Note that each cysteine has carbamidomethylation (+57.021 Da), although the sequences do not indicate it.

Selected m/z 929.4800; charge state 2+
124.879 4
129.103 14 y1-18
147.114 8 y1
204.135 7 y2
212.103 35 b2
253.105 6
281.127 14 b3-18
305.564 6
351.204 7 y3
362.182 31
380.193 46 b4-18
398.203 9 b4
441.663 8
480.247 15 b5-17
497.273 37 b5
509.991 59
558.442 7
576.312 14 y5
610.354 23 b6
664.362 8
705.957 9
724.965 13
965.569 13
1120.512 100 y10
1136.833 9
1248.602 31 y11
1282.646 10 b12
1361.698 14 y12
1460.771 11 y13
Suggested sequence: NPSVVIKPEACSPQFGK, very strong
PTMs: only the fixed ones
Precursor mass error: -0.0 ppm
Intensity explained: 69%
Bond coverage: 9 of 16
Organism: Homo sapiens
Precursor neutral mass: 1856.945 Da

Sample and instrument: organism=Homo sapiens. Experimental condition: strain: HEK293T; material: cells; method: Q Exactive, data-dependent MS/MS. Digestion protease: trypsin. Fragmentation: HCD.